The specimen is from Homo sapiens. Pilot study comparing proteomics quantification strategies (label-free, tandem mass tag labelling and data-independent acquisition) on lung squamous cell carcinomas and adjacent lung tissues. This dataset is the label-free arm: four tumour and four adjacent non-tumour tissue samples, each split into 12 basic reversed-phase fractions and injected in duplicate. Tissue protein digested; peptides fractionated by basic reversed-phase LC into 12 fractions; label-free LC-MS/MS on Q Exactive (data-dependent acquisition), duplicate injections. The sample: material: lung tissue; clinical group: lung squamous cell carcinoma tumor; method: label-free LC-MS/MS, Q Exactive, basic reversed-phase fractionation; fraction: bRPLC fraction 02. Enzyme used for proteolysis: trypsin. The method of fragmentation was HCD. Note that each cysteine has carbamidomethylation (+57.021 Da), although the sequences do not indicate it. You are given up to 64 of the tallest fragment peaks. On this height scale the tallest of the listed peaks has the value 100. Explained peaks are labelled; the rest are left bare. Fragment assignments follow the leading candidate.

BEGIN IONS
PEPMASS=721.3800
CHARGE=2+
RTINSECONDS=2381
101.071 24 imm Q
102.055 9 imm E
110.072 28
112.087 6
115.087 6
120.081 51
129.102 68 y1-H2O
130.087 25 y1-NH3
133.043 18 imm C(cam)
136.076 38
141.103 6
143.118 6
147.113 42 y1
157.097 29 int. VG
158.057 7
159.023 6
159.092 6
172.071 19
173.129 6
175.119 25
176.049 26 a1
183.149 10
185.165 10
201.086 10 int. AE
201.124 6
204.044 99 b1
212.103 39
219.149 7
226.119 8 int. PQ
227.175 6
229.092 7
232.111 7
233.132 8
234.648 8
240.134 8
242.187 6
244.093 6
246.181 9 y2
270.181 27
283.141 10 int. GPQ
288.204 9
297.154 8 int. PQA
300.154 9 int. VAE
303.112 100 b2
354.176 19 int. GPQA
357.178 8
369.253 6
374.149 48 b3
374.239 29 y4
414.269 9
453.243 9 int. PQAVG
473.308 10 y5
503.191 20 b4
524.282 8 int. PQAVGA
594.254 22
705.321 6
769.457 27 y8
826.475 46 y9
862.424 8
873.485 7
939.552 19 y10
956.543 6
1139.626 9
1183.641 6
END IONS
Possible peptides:
  [Carbamyl]-CVAELGPQAVGAVK: confident, 99%
Molecular formula: C61H104N18O20S | Calculated monoisotopic mass: 1440.7395 Da | Precursor error: +4.1 ppm | Matched intensity: 61% | Source protein: Secretoglobin family 3A member 1 (SCGB3A1, Q96QR1) | Organism: Homo sapiens | Observed mass: 1440.745 Da | Residues the ladder does not order: P7-A9, G11-A12